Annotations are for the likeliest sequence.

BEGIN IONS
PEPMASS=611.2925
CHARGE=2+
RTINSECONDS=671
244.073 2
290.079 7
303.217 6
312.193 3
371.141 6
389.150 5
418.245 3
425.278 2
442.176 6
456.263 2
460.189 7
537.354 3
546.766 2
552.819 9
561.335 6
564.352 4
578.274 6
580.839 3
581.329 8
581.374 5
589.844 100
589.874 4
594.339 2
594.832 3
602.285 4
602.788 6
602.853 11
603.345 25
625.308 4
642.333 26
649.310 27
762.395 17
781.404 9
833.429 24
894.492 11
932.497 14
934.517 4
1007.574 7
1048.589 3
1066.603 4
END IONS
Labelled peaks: 303.217 [y2], 418.245 [y3], 578.274 [y4], 649.310 [y5], 762.395 [y6], 833.429 [y7], 932.497 [y8], 546.766 [y9(2+)], 290.079 [b2], 389.150 [b3], 460.189 [b4], 371.141 [b3-18], 442.176 [b4-18], 602.285 [precursor-18(2+)], 602.788 [precursor-17(2+)]
Peptide call: EC[+57.0215]VAIAC[+57.0215]DKR, almost certain, 99%
Molecular formula: C48H84N16O17S2
Calculated mass: 1220.5642 Da
Mass error: +5.1 ppm
Intensity explained: 35%
Bonds covered: 8 of 9
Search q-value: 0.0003
Precursor neutral mass: 1220.570 Da
Residues the ladder does not order: K9-R10

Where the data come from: Sample species: Adineta vaga. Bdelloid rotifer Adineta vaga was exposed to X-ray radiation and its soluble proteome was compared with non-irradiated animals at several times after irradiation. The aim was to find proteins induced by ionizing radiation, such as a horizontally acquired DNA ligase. Peptides were generated by digestion with trypsin. Instrument for these spectra: timsTOF Pro.